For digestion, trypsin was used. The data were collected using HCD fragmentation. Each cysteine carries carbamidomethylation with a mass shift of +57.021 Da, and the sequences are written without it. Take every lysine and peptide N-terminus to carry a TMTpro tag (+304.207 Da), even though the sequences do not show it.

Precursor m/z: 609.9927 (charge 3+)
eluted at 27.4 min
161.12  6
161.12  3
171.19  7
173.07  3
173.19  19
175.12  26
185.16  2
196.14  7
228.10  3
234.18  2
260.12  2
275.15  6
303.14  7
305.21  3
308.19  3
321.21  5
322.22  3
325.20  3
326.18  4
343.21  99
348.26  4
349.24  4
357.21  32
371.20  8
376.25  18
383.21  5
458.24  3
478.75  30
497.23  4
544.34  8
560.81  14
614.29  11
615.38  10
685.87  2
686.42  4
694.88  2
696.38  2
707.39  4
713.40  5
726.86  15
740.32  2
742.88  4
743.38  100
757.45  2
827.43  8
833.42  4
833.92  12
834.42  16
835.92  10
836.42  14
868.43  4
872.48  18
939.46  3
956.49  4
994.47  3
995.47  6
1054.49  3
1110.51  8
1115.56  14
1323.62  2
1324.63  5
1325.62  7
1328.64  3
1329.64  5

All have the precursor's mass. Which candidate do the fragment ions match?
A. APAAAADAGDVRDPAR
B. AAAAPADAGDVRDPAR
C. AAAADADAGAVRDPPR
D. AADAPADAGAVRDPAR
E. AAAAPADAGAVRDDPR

Select A (APAAAADAGDVRDPAR). Matched b and y ions stand at 18 for A, 16 for B, 4 for C, 11 for D and 9 for E.

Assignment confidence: 99%
Assigned peaks: y1 = 175.12, y3 = 343.21, y4 = 458.24, y6 = 713.40, y6++ = 357.21, y9 = 956.49, y9++ = 478.75, y15++ = 726.86, b1 = 376.25, b3 = 544.34, b4 = 615.38, b5 = 686.42, b6 = 757.45, b7 = 872.48, b10 = 1115.56, b12++ = 685.87, b13++ = 743.38, b15++ = 827.43, y3-H2O = 325.20, y3-NH3 = 326.18, y6-NH3 = 696.38, y8-NH3 = 868.43, y9-NH3 = 939.46, y10-NH3 = 1054.49, a1 = 348.26, internal DVR = 371.20, internal PAAAAD = 497.23, tag ion = 305.21